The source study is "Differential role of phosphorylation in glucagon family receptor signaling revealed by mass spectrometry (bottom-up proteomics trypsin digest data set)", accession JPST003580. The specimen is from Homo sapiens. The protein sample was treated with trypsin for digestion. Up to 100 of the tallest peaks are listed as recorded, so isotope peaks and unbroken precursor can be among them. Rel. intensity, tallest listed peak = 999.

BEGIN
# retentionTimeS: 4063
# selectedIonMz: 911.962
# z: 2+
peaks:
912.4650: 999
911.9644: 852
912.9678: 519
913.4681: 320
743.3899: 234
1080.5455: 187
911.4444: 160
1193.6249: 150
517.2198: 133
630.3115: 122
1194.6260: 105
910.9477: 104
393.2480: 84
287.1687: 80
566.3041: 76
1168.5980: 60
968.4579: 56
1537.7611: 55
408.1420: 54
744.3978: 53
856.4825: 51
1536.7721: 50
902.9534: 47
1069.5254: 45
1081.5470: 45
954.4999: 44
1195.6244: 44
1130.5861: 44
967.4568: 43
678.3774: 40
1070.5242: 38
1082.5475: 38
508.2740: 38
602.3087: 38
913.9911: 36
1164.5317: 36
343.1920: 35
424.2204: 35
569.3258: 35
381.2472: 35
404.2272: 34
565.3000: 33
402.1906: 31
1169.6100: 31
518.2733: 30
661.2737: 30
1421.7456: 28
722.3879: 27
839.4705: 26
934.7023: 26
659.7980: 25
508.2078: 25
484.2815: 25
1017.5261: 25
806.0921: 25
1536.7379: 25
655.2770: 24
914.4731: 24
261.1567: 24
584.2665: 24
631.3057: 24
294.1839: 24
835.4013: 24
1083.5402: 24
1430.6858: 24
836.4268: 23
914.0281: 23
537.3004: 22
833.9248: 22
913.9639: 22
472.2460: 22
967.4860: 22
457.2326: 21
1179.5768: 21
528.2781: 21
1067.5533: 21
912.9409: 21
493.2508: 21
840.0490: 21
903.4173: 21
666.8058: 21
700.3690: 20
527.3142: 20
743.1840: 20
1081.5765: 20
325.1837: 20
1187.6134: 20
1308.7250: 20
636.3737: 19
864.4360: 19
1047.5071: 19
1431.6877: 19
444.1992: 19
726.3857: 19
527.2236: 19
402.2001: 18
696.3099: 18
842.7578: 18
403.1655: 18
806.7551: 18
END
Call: [Carbamidomethyl]-TKDDIIIC[Carbamidomethyl]EIGDVFK (medium, 75%)
Annotation:
| m/z | ion |
|---|---|
| 912.4650 | p 2+ M+1 |
| 911.9644 | p 2+ |
| 912.9678 | p 2+ M+2 |
| 913.4681 | p 2+ M+3 |
| 743.3899 | b(6) |
| 1080.5455 | y(9) |
| 1193.6249 | y(10) |
| 517.2198 | b(4) |
| 630.3115 | b(5) |
| 1194.6260 | y(10) M+1 |
| 393.2480 | y(3) |
| 287.1687 | b(2) |
| 744.3978 | b(6) M+1 |
| 856.4825 | b(7) |
| 1536.7721 | y(13) |
| 902.9534 | p-H2O 2+ |
| 1081.5470 | y(9) M+1 |
| 1195.6244 | y(10) M+2 |
| 967.4568 | y(8) |
| 678.3774 | y(6) |
| 1082.5475 | y(9) M+2 |
| 508.2740 | y(4) |
| 565.3000 | y(5) |
| 1421.7456 | y(12) |
| 294.1839 | y(2) |
| 1430.6858 | b(12) |
| 457.2326 | DDII internal |
| 1431.6877 | b(12) M+1 |
| 402.2001 | b(3) |
| 403.1655 | IC[Carbamidomethyl]E internal |